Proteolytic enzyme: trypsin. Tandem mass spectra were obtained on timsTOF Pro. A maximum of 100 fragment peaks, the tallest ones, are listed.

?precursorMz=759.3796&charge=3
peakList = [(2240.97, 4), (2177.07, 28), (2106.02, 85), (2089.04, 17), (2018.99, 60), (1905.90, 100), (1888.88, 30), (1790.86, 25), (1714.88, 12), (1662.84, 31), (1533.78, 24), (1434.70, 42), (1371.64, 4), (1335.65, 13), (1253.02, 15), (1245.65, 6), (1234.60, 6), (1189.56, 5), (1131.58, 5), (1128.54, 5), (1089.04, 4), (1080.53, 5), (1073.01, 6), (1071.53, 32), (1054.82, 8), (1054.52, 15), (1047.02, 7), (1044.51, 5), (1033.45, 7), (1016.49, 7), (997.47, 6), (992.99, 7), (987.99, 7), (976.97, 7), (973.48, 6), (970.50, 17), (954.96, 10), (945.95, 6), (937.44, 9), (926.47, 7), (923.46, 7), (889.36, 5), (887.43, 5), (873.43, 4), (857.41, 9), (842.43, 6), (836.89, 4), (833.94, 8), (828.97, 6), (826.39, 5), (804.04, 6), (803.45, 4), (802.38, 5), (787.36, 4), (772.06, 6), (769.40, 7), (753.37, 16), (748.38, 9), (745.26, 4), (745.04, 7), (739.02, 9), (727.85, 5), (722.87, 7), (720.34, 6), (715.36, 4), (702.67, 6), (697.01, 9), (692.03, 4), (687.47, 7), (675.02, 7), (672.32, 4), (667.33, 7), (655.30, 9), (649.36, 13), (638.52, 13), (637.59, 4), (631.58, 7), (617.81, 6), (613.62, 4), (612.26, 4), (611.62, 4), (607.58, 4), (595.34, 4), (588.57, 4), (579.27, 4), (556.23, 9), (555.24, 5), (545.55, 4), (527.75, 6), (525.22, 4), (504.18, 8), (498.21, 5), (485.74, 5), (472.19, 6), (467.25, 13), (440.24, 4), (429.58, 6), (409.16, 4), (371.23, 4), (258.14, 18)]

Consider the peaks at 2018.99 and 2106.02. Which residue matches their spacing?
The residue matching the gap of 87.03 is serine (S), residue mass 87.03.

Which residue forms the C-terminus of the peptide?
K (lysine).

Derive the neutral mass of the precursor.
2275.117 Da, which is the difference m/z − 1.00728 multiplied by 3.

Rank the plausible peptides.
{"VASLNEEVVTYTNHAITASEK": "99%"}

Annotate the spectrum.
y9+ at 970.50, y9++ at 485.74, y10+ at 1071.53, y11+ at 1234.60, y11++ at 617.81, y12+ at 1335.65, y13+ at 1434.70, y14+ at 1533.78, y15+ at 1662.84, y17+ at 1905.90, y18+ at 2018.99, y19+ at 2106.02, y20+ at 2177.07, y20++ at 1089.04, b3+ at 258.14, b4+ at 371.23, b8+ at 842.43, y10-NH3+ at 1054.52, y16-H2O++ at 887.43, y17-NH3+ at 1888.88, y19-NH3+ at 2089.04, y19-H2O++ at 1044.51, y20-NH3++ at 1080.53, b5-H2O+ at 467.25, parent-H2O+++ at 753.37

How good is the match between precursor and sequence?
The m/z calculates to 759.3850, so the error is -7.1 ppm.

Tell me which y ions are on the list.
y9, y10, y11, y12, y13, y14, y15, y17, y18, y19 and y20.

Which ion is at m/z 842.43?
What appears at m/z 842.43 is b8+, namely the first 8 residues (VASLNEEV), charge 1+.